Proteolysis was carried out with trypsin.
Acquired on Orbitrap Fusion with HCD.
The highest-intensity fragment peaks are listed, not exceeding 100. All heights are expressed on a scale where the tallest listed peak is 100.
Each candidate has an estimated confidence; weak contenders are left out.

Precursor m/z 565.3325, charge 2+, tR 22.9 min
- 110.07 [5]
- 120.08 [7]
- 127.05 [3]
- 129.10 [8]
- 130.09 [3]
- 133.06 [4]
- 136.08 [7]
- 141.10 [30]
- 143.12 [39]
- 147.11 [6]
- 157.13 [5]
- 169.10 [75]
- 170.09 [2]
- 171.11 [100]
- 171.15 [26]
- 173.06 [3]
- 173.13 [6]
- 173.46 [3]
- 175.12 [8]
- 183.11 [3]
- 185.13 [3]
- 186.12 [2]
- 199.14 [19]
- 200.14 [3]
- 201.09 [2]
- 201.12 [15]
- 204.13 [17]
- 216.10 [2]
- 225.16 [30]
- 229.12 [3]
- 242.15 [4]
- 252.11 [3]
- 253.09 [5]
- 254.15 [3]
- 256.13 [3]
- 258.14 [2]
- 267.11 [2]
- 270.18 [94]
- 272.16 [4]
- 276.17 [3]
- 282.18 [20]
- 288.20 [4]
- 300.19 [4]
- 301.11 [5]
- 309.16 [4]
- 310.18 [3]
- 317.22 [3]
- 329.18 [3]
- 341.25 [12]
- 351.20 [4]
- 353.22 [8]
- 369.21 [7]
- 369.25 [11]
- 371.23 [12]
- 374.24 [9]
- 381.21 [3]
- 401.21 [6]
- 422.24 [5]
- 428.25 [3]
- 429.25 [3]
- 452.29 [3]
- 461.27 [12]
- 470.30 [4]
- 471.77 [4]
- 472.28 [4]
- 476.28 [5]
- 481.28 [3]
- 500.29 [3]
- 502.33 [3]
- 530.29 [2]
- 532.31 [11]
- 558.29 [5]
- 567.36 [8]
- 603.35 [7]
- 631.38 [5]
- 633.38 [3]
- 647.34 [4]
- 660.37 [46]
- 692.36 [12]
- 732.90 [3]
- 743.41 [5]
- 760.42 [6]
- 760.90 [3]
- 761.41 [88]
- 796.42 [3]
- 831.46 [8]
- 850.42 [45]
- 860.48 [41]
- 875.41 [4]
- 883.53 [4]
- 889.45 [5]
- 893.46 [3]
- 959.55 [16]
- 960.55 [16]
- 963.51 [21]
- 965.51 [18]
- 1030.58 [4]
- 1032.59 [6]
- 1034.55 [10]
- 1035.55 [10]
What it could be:
  VAVVTGAASGIGK 99%
Elemental formula: C49H88N14O16
Matched intensity: 57%
Bonds covered: 12 of 12
Order not shown by the fragments: none
Ions assigned:
m/z 129.10: y1-H2O
m/z 130.09: y1-NH3
m/z 143.12: a2
m/z 147.11: y1
m/z 171.11: b2
m/z 171.15: int. VV-CO
m/z 173.13: int. VT-CO
m/z 183.11: int. VT-H2O
m/z 186.12: y2-H2O
m/z 199.14: int. VV
m/z 201.12: int. VT
m/z 204.13: y2
m/z 216.10: int. ASG
m/z 258.14: y6-NH3++
m/z 270.18: b3
m/z 300.19: y3-NH3
m/z 317.22: y3
m/z 329.18: int. VTGA
m/z 341.25: a4
m/z 369.25: b4
m/z 371.23: int. AVVT
m/z 374.24: y4
m/z 381.21: y9++
m/z 452.29: b5-H2O
m/z 461.27: y5
m/z 470.30: b5
m/z 532.31: y6
m/z 603.35: y7
m/z 660.37: y8
m/z 743.41: y9-H2O
m/z 761.41: y9
m/z 860.48: y10
m/z 959.55: y11
m/z 960.55: y11 13C
m/z 1030.58: y12
Looks chimeric with: GDQAEETILR (2+), giving b2 173.06, y1 175.12, y2 288.20, b3 301.11, y4 502.33, y5 631.38, y6 760.42, y7 831.46